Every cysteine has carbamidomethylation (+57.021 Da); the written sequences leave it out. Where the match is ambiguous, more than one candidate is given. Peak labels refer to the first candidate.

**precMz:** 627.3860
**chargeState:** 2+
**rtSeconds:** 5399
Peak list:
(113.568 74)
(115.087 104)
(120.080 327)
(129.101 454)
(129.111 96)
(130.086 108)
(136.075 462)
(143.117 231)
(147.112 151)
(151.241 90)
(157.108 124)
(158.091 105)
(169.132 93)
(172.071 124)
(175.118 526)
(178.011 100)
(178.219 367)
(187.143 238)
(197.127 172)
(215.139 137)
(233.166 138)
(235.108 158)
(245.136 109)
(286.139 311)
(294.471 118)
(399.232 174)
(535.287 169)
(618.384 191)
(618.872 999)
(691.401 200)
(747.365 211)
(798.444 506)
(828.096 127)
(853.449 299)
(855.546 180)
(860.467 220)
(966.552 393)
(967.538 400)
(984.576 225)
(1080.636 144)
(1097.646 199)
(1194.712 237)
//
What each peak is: 129.111 a1, 157.108 y1-H2O, 158.091 y1-NH3, 175.118 y1, 399.232 b3, 618.384 parent-H2O²⁺, 618.872 parent-NH3²⁺, 855.546 y9, 966.552 b10, 967.538 y10-NH3, 984.576 y10, 1080.636 y11-NH3, 1097.646 y11
Proposed peptides:
  RLEGILGGLGLR (0.90)
Formula: C55H100N18O15 | Matched intensity: 38% | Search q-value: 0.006 | From protein: Haloacid dehalogenase-like hydrolase domain-containing protein 3 (HDHD3, Q9BSH5) | Residues: 140-151 | Organism: Homo sapiens

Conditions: Source species: Homo sapiens. Sample details: material: retinal pigment epithelium, organelle-enriched fraction; clinical group: early AMD (Minnesota Grading System stage 2). Digestion enzyme: trypsin. Run on Orbitrap Fusion Lumos.